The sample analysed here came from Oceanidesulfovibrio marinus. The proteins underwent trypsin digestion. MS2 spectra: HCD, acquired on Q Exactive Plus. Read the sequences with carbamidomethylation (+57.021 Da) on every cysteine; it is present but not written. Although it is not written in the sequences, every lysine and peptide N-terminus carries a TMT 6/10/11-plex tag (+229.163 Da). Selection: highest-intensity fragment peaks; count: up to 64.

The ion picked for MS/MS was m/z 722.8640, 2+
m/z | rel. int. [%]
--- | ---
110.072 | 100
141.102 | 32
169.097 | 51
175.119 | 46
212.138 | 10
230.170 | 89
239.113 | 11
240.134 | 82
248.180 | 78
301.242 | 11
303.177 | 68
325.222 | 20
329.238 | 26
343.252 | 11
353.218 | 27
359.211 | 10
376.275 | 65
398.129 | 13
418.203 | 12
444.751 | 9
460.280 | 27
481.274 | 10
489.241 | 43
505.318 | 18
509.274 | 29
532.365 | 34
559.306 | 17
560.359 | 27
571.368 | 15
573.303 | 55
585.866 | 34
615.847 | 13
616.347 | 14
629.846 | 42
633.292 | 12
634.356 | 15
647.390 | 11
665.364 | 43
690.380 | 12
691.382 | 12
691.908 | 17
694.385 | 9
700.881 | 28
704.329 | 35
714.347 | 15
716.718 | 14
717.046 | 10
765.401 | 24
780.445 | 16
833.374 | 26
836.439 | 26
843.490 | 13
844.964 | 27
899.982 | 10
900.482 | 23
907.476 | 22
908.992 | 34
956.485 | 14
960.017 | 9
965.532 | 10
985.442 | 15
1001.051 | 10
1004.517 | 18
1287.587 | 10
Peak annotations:
175.119: y1
985.442: y8
329.238: b1
460.280: b2
694.385: b4
301.242: a1
714.347: p-NH3++
110.072: imm. H
230.170: cleaved tag
Match: VMPHFNEADR
Probability correct: 90%
Close rivals: none
Modified residues: only the fixed ones; Chemical formula: C60[13C]4H98N17[15N]O18S; Theoretical neutral mass: 1443.7132 Da; Explained intensity: 20%; Bond coverage: 4 of 9; Source protein: DUF1254 domain-containing protein (DQK91_02680, A0A6P1ZM94); Species: Oceanidesulfovibrio marinus; Order not shown by the fragments: P3-H4, F5-D9